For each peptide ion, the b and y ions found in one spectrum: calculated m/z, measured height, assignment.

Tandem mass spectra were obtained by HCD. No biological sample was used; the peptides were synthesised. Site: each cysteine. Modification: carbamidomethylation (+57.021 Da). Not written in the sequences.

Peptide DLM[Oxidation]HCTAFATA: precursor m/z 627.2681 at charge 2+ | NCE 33
191.103 100 y2+
229.118 9 b2+
262.140 6 y3+
376.154 4 b3+
387.649 5 b6++
423.168 11 b7++
496.702 7 b8++
513.213 12 b4+
532.220 3 b9++
582.744 3 b10++
673.243 13 b5+
774.291 16 b6+
845.328 56 b7+
878.383 1 y8+
992.396 31 b8+
1063.434 14 b9+

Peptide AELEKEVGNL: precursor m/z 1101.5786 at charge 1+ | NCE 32
201.087 35 b2+
314.171 38 b3+
443.214 33 b4+
571.309 17 b5+
659.372 23 y6+
700.351 100 b6+
788.415 9 y7+
799.420 47 b7+
856.441 11 b8+
970.484 8 b9+

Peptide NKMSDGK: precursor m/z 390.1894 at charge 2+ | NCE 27
147.113 29 y1+
204.134 98 y2+
243.145 18 b2+
333.168 33 y6++
374.186 10 b3+
406.193 38 y4+
537.234 100 y5+
576.245 30 b5+
665.329 5 y6+

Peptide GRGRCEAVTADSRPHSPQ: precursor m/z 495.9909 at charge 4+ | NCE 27
147.076 6 y1+
214.130 1 b2+
244.129 39 y2+
283.140 1 y5++
294.145 1 b5++
331.161 8 y3+
358.666 2 b6++
394.185 1 b7++
404.707 47 y7++
443.719 1 b8++
472.897 4 b13+++
494.243 1 b9++
505.248 1 b14+++
529.762 1 b10++
548.263 2 y10++
550.934 31 b15+++
565.273 16 y5+
570.937 13 y15+++
579.945 73 b16+++
587.275 100 b11++
587.283 100 b5+
589.945 1 y16+++
597.797 1 y11++
612.296 2 b17+++
633.315 1 y12++
869.414 1 b16++

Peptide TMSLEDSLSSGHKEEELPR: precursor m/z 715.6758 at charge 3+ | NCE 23
233.095 18 b2+
272.172 1 y2+
320.127 6 b3+
385.256 1 y3+
433.212 1 b4+
450.743 1 y7++
562.254 1 b5+
591.299 2 y10++
634.815 3 y11++
677.281 1 b6+
687.322 1 b13++
691.357 2 y12++
734.873 5 y13++
772.384 1 y6+
792.387 14 y14++
816.365 1 b15++
856.908 24 y15++
913.450 15 y16++
956.966 100 y17++
1022.486 2 y18++

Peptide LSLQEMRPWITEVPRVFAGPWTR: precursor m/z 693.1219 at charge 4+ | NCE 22
201.123 44 b2+
308.664 2 y5++
314.207 6 b3+
429.729 20 b7++
442.266 14 b4+
505.940 4 y13+++
571.295 14 b9++
571.309 14 b5+
593.828 7 y10++
627.837 13 b10++
638.012 10 y16+++
678.361 9 b11++
687.357 10 y6+
690.046 23 y17+++
702.349 5 b6+
707.883 12 y12++
733.726 50 y18+++
758.407 29 y13++
776.741 67 y19+++
814.949 7 y14++
819.427 100 y20+++
857.121 80 y21+++
858.450 28 b7+
886.132 56 y22+++
918.993 3 b15++
956.515 16 y16++

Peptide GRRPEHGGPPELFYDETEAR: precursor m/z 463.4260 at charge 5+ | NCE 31
175.119 11 y1+
238.627 4 y4++
245.133 4 b6+++
246.156 22 y2+
264.140 3 b7+++
283.148 16 b8+++
315.499 7 b9+++
375.199 24 y3+
390.864 8 b11+++
424.218 74 b8++
472.744 7 b9++
476.246 27 y4+
585.792 100 b11++
605.289 14 y5+
642.334 53 b12++
715.868 23 b13++
720.316 14 y6+
854.913 3 b15++
883.379 6 y7+